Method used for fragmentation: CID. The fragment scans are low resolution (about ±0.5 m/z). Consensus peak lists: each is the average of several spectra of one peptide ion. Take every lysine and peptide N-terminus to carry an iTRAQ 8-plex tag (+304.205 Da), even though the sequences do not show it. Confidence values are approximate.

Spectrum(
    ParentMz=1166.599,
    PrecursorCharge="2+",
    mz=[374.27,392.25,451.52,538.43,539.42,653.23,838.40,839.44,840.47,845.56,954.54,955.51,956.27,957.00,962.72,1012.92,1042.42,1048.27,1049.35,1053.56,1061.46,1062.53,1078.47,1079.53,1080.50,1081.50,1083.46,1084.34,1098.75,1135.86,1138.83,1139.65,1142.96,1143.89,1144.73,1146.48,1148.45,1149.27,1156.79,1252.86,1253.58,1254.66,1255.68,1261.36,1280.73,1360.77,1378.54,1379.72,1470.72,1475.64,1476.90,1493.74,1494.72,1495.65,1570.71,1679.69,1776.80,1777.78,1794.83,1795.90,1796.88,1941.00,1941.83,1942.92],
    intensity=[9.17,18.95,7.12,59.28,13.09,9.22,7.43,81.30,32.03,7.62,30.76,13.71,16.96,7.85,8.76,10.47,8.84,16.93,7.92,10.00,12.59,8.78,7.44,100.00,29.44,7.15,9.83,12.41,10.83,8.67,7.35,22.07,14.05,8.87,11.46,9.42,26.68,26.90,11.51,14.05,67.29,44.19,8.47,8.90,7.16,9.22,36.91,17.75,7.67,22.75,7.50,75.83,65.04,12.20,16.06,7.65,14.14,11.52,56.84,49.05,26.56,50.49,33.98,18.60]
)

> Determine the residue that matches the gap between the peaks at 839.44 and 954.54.
Spacing 115.10 -> aspartate (D), residue mass 115.03.

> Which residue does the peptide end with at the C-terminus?
K (lysine).

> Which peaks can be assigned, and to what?
y2 +SK at 538.43, y3 +D at 653.23, y4 +W at 839.44, y5 +D at 954.54, y6 +V at 1053.56, y8 +SL at 1253.58, y11 +TTD at 1570.71, y14 +PSW at 1941.00, b1 +S at 392.25, b7 at 1079.53, b11 at 1493.74, b12 +W at 1679.69, b13 +D at 1794.83, b5-H2O at 845.56, b7-H2O at 1061.46, b8-H2O at 1148.45, b10-H2O at 1360.77, b11-H2O at 1475.64, b13-H2O at 1776.80, y2 M+1 at 539.42, y4 M+1 at 840.47, y5 M+1 at 955.51, b7-H2O M+1 at 1062.53, b7 M+1 at 1080.50, y8 M+1 at 1254.66, b11 M+1 at 1494.72, b13-H2O M+1 at 1777.78, b13 M+1 at 1795.90, y14 M+1 at 1941.83

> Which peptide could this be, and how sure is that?
SPSWTTDSLVDWDSK (99%)

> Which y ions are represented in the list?
y2, y3, y4, y5, y6, y8, y11 and y14.

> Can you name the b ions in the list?
b1, b7, b11, b12 and b13.